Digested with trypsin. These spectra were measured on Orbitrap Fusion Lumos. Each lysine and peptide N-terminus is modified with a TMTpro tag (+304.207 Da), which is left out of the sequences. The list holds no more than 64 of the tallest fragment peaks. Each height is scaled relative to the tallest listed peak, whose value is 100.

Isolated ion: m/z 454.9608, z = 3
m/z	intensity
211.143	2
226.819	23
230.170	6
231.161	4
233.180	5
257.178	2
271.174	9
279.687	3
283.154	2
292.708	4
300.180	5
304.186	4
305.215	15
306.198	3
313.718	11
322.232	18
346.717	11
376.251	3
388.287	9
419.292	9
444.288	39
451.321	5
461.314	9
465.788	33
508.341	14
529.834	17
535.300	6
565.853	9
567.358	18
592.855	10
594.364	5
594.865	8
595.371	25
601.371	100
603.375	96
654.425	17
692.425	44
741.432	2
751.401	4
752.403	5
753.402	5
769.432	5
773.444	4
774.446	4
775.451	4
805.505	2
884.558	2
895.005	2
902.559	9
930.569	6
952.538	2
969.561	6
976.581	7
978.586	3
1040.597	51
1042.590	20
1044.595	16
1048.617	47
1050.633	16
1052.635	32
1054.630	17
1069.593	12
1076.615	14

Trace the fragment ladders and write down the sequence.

Precursor m/z = 454.9608, charge = 3+, neutral mass = 1361.861 Da.

Stepping through the y ions from the C-terminus, beginning from water plus a proton (19.018):
y1 451.321: +432.303 = K(+304.21)
y2 508.341: +57.020 = G
y3 595.371: +87.030 = S
y4 692.425: +97.054 = P
y5 805.505: +113.080 = L/I
y6 902.559: +97.054 = P
From the last y ion up to MH+: 460.31 = R with the terminal +304.21

Sequence matched: RPIPSGK (theoretical mass 1361.864 Da). These steps cannot tell L from I.

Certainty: near certain
Labelled peaks:
692.425 → y4
595.371 → y3
654.425 → b3-NH3
305.215 → whole tag
508.341 → y2
346.717 → y4++
461.314 → b1
902.559 → y6
271.174 → b2-NH3++
451.321 → y1
231.161 → b1++
279.687 → b2++
884.558 → y6-H2O
805.505 → y5